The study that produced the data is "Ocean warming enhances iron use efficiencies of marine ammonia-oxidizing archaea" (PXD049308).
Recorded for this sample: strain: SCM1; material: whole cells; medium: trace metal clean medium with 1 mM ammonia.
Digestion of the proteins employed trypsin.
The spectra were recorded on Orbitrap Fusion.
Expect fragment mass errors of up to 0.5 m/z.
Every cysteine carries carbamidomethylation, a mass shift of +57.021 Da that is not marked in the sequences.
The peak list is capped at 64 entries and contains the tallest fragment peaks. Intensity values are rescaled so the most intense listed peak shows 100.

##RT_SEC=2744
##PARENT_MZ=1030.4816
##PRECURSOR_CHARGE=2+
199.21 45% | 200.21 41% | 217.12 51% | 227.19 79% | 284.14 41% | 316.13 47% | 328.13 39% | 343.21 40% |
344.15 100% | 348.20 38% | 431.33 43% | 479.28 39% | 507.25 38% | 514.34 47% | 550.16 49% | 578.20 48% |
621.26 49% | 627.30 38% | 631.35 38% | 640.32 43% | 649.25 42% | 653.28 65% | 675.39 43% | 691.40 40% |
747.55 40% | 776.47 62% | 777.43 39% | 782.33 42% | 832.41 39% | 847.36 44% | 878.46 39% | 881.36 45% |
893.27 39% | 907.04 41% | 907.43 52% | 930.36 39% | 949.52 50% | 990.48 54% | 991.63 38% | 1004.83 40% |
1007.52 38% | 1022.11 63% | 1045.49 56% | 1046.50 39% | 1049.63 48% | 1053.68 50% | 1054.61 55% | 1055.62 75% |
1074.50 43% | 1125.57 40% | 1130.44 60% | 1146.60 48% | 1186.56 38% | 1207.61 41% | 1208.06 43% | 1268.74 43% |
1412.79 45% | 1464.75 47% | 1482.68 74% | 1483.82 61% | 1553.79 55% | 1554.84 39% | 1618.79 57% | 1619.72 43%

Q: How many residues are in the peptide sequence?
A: Length: 19 residues.

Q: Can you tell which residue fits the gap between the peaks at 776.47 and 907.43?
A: The step is 130.96; methionine (M) has residue mass 131.04 and matches it.

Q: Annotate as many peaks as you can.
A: 675.39: y(7) | 776.47: y(8) +T | 907.43: y(9) +M | 1054.61: y(10) +F | 1482.68: y(14) | 1553.79: y(15) +A | 344.15: b(3) +DDL | 507.25: b(4) +Y | 578.20: b(5) +A | 649.25: b(6) +A | 893.27: b(8) +DE | 316.13: a(3) | 777.43: y(8) iso1 | 1483.82: y(14) iso1 | 1554.84: y(15) iso1

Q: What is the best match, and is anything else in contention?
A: DDLYAADEIFMTGTAAEVK - 99%

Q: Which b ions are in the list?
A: b3, b4, b5, b6 and b8.

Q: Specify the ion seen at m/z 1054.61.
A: You are looking at y(10) at m/z 1054.61, which corresponds to the last 10 residues (FMTGTAAEVK), charge 1+.